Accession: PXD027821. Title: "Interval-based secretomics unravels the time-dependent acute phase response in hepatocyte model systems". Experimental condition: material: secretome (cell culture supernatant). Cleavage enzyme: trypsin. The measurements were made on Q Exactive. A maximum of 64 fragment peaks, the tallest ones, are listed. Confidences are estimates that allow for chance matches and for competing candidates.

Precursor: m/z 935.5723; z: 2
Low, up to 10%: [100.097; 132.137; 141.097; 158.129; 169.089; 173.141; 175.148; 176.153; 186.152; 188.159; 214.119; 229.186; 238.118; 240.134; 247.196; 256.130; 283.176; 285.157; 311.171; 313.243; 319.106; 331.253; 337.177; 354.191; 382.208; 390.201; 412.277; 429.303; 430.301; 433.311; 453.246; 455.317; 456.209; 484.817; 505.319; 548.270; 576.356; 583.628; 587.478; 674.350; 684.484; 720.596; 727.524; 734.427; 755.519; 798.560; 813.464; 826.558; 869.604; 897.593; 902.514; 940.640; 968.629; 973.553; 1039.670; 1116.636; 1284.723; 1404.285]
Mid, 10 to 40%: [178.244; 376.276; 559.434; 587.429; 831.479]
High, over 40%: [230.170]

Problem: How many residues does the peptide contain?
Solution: 13 amino acid residues.

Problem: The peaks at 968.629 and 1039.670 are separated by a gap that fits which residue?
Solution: The spacing of 71.041 matches alanine (A), whose residue mass is 71.037.

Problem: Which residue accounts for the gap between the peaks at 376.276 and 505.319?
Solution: A gap of 129.043 fits glutamate (E), residue mass 129.043.

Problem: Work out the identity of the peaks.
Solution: 376.276 = y1 +K[TMT6plex]; 505.319 = y2 +E; 576.356 = y3 +A; 734.427 = y5 +GT; 831.479 = y6 +P; 902.514 = y7 +A; 973.553 = y8 +A; 587.429 = b1 +[TMT6plex]-K[TMT6plex]; 684.484 = b2 +P; 755.519 = b3 +A; 826.558 = b4 +A; 897.593 = b5 +A; 968.629 = b6 +A; 484.817 = b6++; 1039.670 = b7 +A; 813.464 = y6-H2O; 559.434 = a1; 727.524 = a3; 798.560 = a4; 869.604 = a5; 940.640 = a6; 214.119 = AAA internal; 238.118 = PGT-H2O internal; 240.134 = PAA internal; 256.130 = PGT internal; 285.157 = AAAA internal; 311.171 = PAAA internal; 382.208 = PAAAA internal; 453.246 = PAAAAA internal; 456.209 = PGTAE internal; 230.170 = cleaved tag

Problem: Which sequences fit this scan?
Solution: [TMT6plex]-K[TMT6plex]PAAAAAPGTAEK[TMT6plex]
Certainty: firm, 99%

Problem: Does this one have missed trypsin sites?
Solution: Zero missed sites.

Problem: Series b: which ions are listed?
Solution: b1, b2, b3, b4, b5, b6 and b7.

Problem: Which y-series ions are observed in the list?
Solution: y1, y2, y3, y5, y6, y7 and y8.